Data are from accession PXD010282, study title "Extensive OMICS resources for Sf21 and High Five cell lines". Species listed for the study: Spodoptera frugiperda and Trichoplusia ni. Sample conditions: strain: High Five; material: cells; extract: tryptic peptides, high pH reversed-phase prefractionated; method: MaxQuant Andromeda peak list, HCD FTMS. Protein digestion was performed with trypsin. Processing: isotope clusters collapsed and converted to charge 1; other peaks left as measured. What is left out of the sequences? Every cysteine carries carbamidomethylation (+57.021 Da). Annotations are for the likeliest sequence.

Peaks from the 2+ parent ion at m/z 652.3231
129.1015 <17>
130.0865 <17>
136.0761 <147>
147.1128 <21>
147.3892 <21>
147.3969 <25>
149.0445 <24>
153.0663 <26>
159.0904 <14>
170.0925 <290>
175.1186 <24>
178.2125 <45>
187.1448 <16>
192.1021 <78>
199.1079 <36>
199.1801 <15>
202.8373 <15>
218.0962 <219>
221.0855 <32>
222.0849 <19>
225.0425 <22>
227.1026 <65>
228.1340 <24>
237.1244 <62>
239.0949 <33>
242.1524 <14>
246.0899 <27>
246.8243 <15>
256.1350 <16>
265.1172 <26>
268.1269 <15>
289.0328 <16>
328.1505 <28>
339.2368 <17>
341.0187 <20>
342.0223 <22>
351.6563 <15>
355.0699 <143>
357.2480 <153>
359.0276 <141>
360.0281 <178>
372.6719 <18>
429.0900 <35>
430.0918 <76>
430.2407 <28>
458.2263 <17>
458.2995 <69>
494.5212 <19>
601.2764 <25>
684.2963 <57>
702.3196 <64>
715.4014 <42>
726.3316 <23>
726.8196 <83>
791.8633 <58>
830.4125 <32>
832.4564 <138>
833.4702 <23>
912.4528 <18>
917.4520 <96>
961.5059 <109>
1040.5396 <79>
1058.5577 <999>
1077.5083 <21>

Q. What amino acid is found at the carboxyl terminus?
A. Lysine, K.

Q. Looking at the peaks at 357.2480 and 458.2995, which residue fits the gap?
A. The two peaks differ by 101.0515; this matches threonine (T), residue mass 101.0477.

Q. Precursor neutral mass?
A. 1302.632 Da = 2 × (m/z − 1.00728).

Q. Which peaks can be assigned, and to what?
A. 147.1128 is y1 +K | 357.2480 is y3 +PL | 458.2995 is y4 +T | 832.4564 is y7 +TCI | 961.5059 is y8 +E | 1058.5577 is y9 +P | 246.0899 is b2 +NM | 129.1015 is y1-H2O | 130.0865 is y1-NH3 | 339.2368 is y3-H2O | 1040.5396 is y9-H2O | 218.0962 is a2 | 199.1079 is int(TP) | 227.1026 is int(PE) | 328.1505 is int(PET)

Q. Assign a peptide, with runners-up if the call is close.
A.
1) NMPETCITPLK [very strong]

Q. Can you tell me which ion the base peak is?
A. That's y9 at m/z 1058.5577, in other words the last 9 residues (PETCITPLK), charge 1+.